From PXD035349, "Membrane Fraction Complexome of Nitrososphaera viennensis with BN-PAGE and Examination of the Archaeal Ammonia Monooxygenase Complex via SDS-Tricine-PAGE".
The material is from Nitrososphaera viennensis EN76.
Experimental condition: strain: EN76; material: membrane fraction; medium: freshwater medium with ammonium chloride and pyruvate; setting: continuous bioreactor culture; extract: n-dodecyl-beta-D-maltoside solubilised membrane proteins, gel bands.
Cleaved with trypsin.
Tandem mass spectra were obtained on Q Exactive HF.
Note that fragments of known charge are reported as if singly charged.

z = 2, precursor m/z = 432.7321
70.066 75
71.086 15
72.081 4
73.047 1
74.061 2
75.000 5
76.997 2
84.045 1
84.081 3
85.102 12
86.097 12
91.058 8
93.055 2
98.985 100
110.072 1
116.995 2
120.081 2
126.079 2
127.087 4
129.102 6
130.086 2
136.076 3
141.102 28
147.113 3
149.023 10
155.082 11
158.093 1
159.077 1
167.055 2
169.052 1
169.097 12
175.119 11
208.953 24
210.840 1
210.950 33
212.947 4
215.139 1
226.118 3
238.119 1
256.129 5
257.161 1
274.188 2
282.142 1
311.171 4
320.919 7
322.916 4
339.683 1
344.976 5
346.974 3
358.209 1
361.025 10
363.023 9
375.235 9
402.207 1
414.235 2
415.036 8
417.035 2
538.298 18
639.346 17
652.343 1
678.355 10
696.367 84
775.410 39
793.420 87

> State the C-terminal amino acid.
Arginine, i.e. R.

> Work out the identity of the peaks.
175.119	y1 +R
274.188	y2 +V
375.235	y3 +T
538.298	y4 +Y
639.346	y5 +T
696.367	y6 +G
793.420	y7 +P
169.097	b2 +AP
226.118	b3 +G
158.093	y1-NH3
257.161	y2-NH3
358.209	y3-NH3
311.171	y5-H2O^2
678.355	y6-H2O
339.683	y6-H2O^2
775.410	y7-H2O
141.102	a2
127.087	internal-PG-CO
155.082	internal-PG
159.077	internal-GT
238.119	internal-PGT-H2O
256.129	internal-PGT
70.066	immonium P
72.081	immonium V
74.061	immonium T
136.076	immonium Y

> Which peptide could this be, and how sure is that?
APGTYTVR
Chance of being right: 99%